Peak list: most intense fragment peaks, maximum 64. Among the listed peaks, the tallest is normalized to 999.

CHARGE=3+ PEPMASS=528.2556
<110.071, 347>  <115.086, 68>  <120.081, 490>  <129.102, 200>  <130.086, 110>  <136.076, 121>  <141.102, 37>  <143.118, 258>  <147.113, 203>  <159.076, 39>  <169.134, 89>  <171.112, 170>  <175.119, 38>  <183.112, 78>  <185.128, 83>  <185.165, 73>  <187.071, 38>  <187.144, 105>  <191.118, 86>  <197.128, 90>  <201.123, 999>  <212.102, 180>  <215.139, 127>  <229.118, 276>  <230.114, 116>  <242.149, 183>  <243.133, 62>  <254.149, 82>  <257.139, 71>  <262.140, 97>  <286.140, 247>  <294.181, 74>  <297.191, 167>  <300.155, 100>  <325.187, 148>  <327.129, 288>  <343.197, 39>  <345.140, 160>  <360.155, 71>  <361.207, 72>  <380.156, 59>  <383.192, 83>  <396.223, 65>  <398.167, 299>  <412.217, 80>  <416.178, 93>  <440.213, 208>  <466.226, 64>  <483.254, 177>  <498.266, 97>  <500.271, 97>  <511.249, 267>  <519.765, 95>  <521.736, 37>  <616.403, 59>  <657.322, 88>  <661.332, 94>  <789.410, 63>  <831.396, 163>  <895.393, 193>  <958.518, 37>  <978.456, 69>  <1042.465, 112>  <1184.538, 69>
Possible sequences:
#1 DLGIAAFSM[Oxidation]YHVDK | 99%
Mods: oxidation on M9
Theoretical neutral mass: 1581.7497 Da
Precursor mass error: -3.0 ppm
Share of listed intensity explained: 52%
Identified fragments: 147.113: y(1) +K, 262.140: y(2) +D, 361.207: y(3) +V, 498.266: y(4) +H, 661.332: y(5) +Y, 895.393: y(7) +SM[Oxidation], 1042.465: y(8) +F, 521.736: y(8)^2+, 1184.538: y(10) +AA, 229.118: b(2) +DL, 286.140: b(3) +G, 129.102: y(1)-H2O, 130.086: y(1)-NH3, 343.197: y(3)-H2O, 831.396: y(7)-CH4SO, 201.123: a(2), 143.118: int LG-CO, 171.112: int LG, 185.128: int IA, 242.149: int GIA, 110.071: imm(H), 120.081: imm(F), 136.076: imm(Y)

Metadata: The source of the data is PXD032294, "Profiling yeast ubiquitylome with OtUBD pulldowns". The sample material stems from Saccharomyces cerevisiae. Proteins were digested with trypsin. Note that the instrument was Q Exactive.